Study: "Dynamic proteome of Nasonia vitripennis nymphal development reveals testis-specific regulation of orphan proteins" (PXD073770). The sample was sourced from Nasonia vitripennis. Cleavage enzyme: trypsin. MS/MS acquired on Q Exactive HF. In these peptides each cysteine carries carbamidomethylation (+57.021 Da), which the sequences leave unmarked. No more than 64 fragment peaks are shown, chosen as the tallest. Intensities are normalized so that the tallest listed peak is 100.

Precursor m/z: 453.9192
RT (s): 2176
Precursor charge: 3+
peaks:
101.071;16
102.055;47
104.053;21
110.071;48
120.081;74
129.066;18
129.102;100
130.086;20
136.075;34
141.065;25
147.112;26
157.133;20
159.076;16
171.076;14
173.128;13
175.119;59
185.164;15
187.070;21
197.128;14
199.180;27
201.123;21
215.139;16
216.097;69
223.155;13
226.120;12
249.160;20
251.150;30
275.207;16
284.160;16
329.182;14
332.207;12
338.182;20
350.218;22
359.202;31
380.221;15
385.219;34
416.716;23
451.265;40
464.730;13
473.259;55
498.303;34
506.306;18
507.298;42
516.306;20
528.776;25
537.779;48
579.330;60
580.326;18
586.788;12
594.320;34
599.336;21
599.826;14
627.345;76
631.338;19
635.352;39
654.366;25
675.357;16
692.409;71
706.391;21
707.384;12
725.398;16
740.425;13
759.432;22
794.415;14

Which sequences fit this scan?
1. HLVVGEAFTMKK 99%

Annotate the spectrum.
147.112,y1
275.207,y2
507.298,y4
654.366,y5
725.398,y6
251.150,b2
350.218,b3
506.306,b5
635.352,b6
706.391,b7
129.102,y1-H2O
130.086,y1-NH3
707.384,y6-H2O
332.207,b3-H2O
223.155,a2
102.055,Imm-E
104.053,Imm-M
110.071,Imm-H
120.081,Imm-F

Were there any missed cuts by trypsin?
The peptide has 1, after K11.

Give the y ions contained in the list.
y1, y2, y4, y5 and y6.

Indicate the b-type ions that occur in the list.
b2, b3, b5, b6 and b7.

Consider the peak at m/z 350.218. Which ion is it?
m/z 350.218 corresponds to b3, i.e. the first 3 residues (HLV), charge 1+.